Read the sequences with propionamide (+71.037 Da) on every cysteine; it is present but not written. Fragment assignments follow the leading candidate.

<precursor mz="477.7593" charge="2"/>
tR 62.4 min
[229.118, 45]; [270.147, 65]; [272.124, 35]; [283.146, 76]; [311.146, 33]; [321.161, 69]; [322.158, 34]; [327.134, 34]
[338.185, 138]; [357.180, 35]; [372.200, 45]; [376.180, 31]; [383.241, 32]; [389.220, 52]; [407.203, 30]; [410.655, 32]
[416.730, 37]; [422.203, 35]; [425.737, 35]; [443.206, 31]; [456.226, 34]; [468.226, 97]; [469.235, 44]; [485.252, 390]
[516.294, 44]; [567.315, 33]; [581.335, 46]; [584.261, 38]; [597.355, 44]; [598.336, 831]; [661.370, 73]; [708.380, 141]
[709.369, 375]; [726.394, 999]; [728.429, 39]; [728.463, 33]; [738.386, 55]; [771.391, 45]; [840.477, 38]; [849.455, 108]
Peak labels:
338.185	y2 +YR
485.252	y3 +F
598.336	y4 +L
726.394	y5 +Q
229.118	b2 +DL
357.180	b3 +Q
321.161	y2-NH3
468.226	y3-NH3
709.369	y5-NH3
469.235	parent-NH3^2
389.220	QLF internal
Sequence: DLQLFYR (confident, 98%)
Mods: none | Molecular formula: C45H67N11O12 | Calculated mass: 953.4971 Da | Mass error: +7.3 ppm | Explained intensity: 69% | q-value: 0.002 | Protein: Spectrin alpha chain, non-erythrocytic 1 (SPTAN1, Q13813)

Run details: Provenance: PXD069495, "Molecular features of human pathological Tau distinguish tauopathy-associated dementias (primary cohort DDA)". The sample analysed here came from Homo sapiens. The sample: material: cerebral cortex; clinical group: Alzheimer disease; extract: sarkosyl-insoluble fraction. enzyme=trypsin. Acquisition was done on timsTOF Pro.